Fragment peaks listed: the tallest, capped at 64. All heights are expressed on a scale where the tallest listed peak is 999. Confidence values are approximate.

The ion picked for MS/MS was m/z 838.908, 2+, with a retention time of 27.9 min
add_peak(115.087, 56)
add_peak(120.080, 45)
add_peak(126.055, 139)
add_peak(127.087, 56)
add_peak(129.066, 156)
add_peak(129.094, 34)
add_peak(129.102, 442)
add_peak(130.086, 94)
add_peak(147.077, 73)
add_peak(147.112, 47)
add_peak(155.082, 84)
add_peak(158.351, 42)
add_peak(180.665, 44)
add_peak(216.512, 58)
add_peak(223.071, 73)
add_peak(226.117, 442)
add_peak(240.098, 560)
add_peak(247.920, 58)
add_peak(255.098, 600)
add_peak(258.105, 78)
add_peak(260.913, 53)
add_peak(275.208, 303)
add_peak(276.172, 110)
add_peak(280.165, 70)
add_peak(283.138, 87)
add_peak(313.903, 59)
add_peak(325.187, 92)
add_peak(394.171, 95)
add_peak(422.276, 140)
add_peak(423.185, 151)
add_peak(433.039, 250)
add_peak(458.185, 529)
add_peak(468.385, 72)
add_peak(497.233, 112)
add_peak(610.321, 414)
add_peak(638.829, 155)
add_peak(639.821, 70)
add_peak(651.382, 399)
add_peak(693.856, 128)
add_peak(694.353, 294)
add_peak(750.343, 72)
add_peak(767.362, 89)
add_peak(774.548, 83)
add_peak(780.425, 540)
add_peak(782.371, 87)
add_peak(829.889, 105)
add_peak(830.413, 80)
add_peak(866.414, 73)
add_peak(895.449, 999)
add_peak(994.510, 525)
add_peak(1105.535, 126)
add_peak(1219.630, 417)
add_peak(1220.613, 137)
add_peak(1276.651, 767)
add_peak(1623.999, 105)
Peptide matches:
#1 [Acetyl]-TEQGPQVDETQFKK, very high, 99%
Molecular formula: C72H113N19O27; Cleavages seen: 9 of 13; Protein: Aldehyde dehydrogenase, mitochondrial (ALDH2, P05091); Protein positions: 356-369; Taxon: Homo sapiens; Stretches of unproven order: T1-Q3, P5-Q6, T10-Q11
Peaks accounted for:
120.080  F immonium
127.087  internal-GP-CO
129.102  y1-H2O
130.086  y1-NH3
147.112  y1
155.082  internal-GP
226.117  internal-PQ
255.098  b2-H2O
275.208  y2
276.172  internal-FK
283.138  internal-QGP
325.187  internal-PQV
422.276  y3
458.185  b4
610.321  y10++
638.829  y11++
651.382  y5
693.856  y12-H2O++
780.425  y6
782.371  b7
895.449  y7
994.510  y8
1219.630  y10
1276.651  y11

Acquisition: Sample organism: Homo sapiens. Peptides were produced with trypsin as the protease. The spectra were recorded with HCD fragmentation.